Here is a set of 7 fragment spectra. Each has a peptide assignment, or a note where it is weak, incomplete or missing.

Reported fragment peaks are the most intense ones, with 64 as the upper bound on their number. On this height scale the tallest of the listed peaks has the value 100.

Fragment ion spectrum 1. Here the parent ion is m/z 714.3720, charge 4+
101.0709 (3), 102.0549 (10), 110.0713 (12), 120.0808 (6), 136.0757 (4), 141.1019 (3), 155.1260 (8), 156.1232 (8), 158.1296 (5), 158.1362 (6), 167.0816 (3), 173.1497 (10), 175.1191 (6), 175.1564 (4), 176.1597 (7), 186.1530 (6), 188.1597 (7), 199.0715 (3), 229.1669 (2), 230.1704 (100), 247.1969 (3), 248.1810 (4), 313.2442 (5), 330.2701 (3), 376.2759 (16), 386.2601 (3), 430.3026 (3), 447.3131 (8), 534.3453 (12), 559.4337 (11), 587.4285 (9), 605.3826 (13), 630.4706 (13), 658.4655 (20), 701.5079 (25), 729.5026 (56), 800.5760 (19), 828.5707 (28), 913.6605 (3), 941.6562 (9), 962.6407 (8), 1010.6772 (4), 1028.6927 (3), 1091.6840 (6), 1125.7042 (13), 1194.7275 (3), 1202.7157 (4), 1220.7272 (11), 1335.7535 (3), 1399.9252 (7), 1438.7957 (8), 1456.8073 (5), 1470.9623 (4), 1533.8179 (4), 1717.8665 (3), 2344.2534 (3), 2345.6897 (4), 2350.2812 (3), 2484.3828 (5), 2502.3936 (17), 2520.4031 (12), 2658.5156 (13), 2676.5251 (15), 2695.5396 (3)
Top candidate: (tmt)-K(tmt)AAVLS(ph)DS(ph)EDEEK(tmt)ASAK(tmt)
Confidence in the match: very strong, 99%
Precursor mass error: +0.1 ppm
Explained intensity: 64%
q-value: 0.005
From protein: Protein IWS1 homolog (IWS1, Q96ST2)
Explained peaks: immonium E (102.05), tag ion (230.17), y1 (376.28), y2 (447.31), y3 (534.35), a1 (559.43), b1 (587.43), y4 (605.38), a2 (630.47), b2 (658.47), a3 (701.51), b3 (729.50), a4 (800.58), b4 (828.57), a5 (913.66), b5 (941.66), y5 (962.64), b6-H3PO4 (1010.68), y6 (1091.68), b7-H3PO4 (1125.70), y7-H2O (1202.72), y7 (1220.73), y8 (1335.75), y10-H3PO4 (1533.82)

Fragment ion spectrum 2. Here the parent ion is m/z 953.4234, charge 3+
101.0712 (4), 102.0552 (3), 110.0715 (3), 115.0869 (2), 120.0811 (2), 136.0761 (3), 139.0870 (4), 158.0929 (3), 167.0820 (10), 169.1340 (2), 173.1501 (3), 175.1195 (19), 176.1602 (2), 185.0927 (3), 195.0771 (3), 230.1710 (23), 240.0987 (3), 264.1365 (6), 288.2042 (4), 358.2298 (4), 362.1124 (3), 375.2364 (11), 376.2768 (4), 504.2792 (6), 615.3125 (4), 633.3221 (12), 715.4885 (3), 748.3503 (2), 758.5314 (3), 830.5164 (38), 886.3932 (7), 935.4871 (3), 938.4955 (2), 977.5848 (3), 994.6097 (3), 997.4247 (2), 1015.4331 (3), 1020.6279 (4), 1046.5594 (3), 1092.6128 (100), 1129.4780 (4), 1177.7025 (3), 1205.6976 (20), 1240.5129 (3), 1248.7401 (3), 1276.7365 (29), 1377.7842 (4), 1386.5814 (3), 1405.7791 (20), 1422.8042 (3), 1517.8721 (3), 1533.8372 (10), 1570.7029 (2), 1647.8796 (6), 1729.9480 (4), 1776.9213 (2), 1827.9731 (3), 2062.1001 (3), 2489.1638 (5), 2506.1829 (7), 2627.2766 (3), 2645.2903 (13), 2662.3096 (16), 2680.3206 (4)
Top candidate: (tmt)-QK(tmt)DFDIAEQNES(ph)S(ph)DEESLR
Confidence in the match: very strong, 99%
Precursor mass error: +0.8 ppm
Explained intensity: 68%
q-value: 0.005
From protein: DnaJ homolog subfamily C member 1 (DNAJC1, Q96KC8)
Explained peaks: immonium Q (101.07), immonium E (102.06), immonium F (120.08), y1-NH3 (158.09), y1 (175.12), tag ion (230.17), y2 (288.20), b1 (358.23), y3 (375.24), y4 (504.28), y5-H2O (615.31), y5 (633.32), b2 (715.49), y6 (748.35), b3 (830.52), b4 (977.58), b5 (1092.61), a6 (1177.70), b6 (1205.70), a7 (1248.74), b7 (1276.74), a8 (1377.78), b8 (1405.78), b9 (1533.84), b10 (1647.88), b11 (1776.92)

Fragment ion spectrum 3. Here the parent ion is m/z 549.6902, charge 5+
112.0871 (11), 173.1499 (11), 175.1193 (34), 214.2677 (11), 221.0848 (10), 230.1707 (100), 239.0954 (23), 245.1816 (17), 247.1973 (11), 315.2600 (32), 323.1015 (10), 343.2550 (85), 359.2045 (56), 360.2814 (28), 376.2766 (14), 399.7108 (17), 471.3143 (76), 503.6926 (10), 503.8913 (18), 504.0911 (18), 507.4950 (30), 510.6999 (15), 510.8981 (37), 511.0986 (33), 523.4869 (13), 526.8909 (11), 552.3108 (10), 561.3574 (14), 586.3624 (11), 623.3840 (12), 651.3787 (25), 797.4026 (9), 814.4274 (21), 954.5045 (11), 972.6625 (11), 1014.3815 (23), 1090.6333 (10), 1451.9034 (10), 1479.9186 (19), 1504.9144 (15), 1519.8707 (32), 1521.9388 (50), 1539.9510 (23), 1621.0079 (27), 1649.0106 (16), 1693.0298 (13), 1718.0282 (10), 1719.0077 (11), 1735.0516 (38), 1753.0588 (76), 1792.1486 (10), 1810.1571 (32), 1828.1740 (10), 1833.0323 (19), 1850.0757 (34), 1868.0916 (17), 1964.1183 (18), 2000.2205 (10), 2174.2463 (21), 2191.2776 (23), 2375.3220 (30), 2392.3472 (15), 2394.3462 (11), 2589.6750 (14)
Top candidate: (tmt)-IQNNDNVGK(tmt)PK(tmt)S(ph)RS(ph)PSR
Confidence in the match: strong, 90%
Precursor mass error: +0.2 ppm
Explained intensity: 30%
From protein: Serine/arginine-rich splicing factor 4 (SRSF4, Q08170)
Explained peaks: immonium R-NH3 (112.09), y1 (175.12), tag ion (230.17), a1 (315.26), b1 (343.26), y3 (359.20), b2 (471.31), b5-NH3 (797.40), b5 (814.43), y12-H3PO4 (1833.03)

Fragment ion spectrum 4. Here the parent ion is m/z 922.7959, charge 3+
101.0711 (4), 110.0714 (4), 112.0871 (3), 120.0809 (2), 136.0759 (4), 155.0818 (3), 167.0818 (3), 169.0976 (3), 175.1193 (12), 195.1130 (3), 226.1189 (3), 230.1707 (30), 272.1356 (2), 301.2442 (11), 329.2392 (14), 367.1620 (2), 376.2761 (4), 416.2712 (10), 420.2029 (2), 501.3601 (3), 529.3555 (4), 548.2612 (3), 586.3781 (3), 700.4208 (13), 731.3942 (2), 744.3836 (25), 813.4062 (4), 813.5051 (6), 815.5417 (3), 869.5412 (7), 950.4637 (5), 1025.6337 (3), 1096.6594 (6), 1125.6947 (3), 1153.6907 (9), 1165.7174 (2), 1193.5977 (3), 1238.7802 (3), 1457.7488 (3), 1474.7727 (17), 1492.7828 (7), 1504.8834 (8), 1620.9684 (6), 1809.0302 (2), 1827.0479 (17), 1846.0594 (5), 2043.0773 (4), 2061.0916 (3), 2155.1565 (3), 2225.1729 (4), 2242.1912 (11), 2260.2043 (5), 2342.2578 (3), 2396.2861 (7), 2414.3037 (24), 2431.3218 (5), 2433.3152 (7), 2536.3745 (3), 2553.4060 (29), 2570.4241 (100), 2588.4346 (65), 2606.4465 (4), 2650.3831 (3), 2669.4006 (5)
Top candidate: (tmt)-VSIGNITLS(ph)PAISRHS(ph)PVQMNR
Confidence in the match: strong, 85%
Next best: (tmt)-VSIGNIT(ph)LSPAISRHS(ph)PVQMNR [very weak, 15%]
The fragments leave the site open.
Precursor mass error: +0.2 ppm
Explained intensity: 33%
From protein: F-BAR domain only protein 2 (FCHO2, Q0JRZ9)
Explained peaks (top candidate): immonium Q (101.07), immonium H (110.07), immonium R-NH3 (112.09), y1 (175.12), tag ion (230.17), y2-NH3 (272.14), a1 (301.24), b1 (329.24), b2 (416.27), y3 (420.20), a3 (501.36), b3 (529.36), y4 (548.26), b4 (586.38), b5 (700.42), y6 (744.38), y7-H3PO4 (813.41), b6 (813.51), y8-H3PO4 (950.46), b9-H3PO4 (1096.66), y10-H3PO4 (1193.60), y13-H3PO4 (1474.77), b14-H3PO4 (1620.97)

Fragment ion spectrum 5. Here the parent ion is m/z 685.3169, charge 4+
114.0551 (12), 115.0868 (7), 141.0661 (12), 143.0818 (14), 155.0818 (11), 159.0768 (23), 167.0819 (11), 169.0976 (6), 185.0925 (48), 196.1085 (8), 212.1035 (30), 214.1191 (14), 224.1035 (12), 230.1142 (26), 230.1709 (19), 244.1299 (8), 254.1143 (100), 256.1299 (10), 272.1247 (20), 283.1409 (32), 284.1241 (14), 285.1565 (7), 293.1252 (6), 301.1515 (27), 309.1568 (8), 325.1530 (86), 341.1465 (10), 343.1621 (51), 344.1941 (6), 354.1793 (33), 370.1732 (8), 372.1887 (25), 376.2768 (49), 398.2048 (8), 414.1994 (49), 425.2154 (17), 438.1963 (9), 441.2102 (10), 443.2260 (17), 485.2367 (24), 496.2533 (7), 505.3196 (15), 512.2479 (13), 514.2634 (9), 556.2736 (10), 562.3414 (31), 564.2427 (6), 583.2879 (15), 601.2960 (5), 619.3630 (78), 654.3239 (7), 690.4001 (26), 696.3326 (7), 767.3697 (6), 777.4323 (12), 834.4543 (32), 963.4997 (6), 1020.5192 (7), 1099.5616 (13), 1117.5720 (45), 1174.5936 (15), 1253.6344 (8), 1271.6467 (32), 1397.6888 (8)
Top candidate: (ac)-AASAAAASAAAASAASGS(ph)PGPGEGSAGGEK(tmt)
Confidence in the match: weak, 55%
Next best: (ac)-AASAAAAS(ph)AAAASAASGSPGPGEGSAGGEK(tmt) [very weak, 25%]; (ac)-AASAAAASAAAAS(ph)AASGSPGPGEGSAGGEK(tmt) [very weak, 10%]; (ac)-AASAAAASAAAASAAS(ph)GSPGPGEGSAGGEK(tmt) [very weak, 5%]
The fragments leave the site open.
From protein: Transcription intermediary factor 1-beta (TRIM28, Q13263)
Explained peaks (top candidate): b1 (114.06), internal-AA-CO (115.09), internal-AS-H2O (141.07), internal-AA (143.08), internal-PG (155.08), internal-AS (159.08), b2-H2O (167.08), b2 (185.09), internal-GPG (212.10), internal-AAA (214.12), internal-ASA (230.11), tag ion (230.17), a3 (244.13), b3-H2O (254.11), b3 (272.12), internal-PGE (284.12), internal-AAAA (285.16), internal-ASAA (301.15), internal-PGPG (309.16), b4-H2O (325.15), internal-GPGE (341.15), b4 (343.16), y1 (376.28), b5 (414.20), internal-PGPGE (438.20), b6 (485.24), y2 (505.32), b7 (556.27), y3 (562.34), y4 (619.36), y5 (690.40), b9-H2O (696.33), b10-H2O (767.37), y6 (777.43), y7 (834.45), y8 (963.50), y9 (1020.52), y10-H2O (1099.56), y10 (1117.57), y11 (1174.59), y12-H2O (1253.63), y12 (1271.65), y14-H3PO4 (1397.69)

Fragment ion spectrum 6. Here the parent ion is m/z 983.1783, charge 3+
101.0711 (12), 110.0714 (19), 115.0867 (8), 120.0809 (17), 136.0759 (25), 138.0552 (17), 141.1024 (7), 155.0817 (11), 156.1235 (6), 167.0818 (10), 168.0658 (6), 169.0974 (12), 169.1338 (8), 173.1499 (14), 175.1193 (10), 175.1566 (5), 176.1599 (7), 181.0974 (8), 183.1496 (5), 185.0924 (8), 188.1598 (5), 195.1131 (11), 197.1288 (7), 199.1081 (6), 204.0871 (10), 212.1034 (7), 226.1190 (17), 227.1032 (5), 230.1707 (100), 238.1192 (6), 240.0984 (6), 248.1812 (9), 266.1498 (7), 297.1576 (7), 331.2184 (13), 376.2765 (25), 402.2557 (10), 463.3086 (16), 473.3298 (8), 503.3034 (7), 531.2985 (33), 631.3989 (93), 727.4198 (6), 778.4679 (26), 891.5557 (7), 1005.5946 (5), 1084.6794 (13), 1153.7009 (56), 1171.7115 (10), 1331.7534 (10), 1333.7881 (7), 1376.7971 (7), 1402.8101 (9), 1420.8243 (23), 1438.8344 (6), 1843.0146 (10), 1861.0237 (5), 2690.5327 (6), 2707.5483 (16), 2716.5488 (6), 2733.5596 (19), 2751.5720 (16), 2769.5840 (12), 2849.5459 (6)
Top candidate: (tmt)-TAEPVK(tmt)SPT(ph)S(ph)PTQNLFPASK(tmt)
Confidence in the match: very weak, 35%
Next best: (tmt)-TAEPVK(tmt)SPTS(ph)PT(ph)QNLFPASK(tmt) [very weak, 35%]; (tmt)-TAEPVK(tmt)S(ph)PTS(ph)PTQNLFPASK(tmt) [very weak, 20%]
The fragments leave the site open.
From protein: Transcription factor SOX-6 (SOX6, P35712)
Explained peaks (top candidate): immonium Q (101.07), immonium F (120.08), tag ion (230.17), b1 (331.22), y1 (376.28), b2 (402.26), y2 (463.31), y7^2 (503.30), b3 (531.30), y4 (631.40), b5 (727.42), y5 (778.47), y6 (891.56), y7 (1005.59), b6 (1084.68), b7-H2O (1153.70), b7 (1171.71), y10 (1331.75)

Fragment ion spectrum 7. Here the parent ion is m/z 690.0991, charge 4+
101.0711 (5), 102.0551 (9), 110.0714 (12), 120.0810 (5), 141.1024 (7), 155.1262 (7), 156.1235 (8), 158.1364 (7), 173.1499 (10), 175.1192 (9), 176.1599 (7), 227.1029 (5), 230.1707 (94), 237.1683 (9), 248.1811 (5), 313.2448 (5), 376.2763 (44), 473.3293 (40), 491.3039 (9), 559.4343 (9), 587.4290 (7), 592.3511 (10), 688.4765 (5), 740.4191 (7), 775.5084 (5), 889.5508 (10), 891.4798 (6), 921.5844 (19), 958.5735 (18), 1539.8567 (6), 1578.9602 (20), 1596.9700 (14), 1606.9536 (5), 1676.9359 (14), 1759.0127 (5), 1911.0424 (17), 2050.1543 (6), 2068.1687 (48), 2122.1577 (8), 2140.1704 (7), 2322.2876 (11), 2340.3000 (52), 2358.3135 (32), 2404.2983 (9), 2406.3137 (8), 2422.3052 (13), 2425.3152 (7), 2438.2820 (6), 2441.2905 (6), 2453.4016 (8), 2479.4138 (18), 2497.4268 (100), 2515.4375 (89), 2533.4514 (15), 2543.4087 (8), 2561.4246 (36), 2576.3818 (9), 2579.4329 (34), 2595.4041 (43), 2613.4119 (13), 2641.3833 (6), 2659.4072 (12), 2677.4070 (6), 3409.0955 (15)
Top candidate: (tmt)-K(tmt)TSNS(ph)QK(tmt)YM(ox)S(ph)FTDK(tmt)
Confidence in the match: moderate, 75%
Next best: (tmt)-K(tmt)TSNSQK(tmt)Y(ph)M(ox)S(ph)FTDK(tmt) [very weak, 10%]
The fragments leave the site open.
From protein: Serine/threonine-protein kinase PAK 1 (PAK1, Q13153)
Explained peaks (top candidate): immonium Q (101.07), immonium F (120.08), tag ion (230.17), y1 (376.28), y2 (491.30), a1 (559.43), b1 (587.43), y3 (592.35), b2 (688.48), b3 (775.51), b4 (889.55), b5-H3PO4 (958.57), b8-H3PO4 (1606.95)

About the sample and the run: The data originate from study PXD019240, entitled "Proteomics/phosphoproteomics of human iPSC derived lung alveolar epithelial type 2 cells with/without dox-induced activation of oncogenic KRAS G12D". Taxon: Homo sapiens. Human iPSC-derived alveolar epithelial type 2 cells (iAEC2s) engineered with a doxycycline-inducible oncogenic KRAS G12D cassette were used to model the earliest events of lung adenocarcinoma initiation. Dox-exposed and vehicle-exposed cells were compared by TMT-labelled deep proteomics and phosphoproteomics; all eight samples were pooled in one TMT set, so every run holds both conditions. Cleaved with trypsin. The instrument in this experiment was Q Exactive HF-X. Processing: isotope clusters collapsed and converted to charge 1; other peaks left as measured.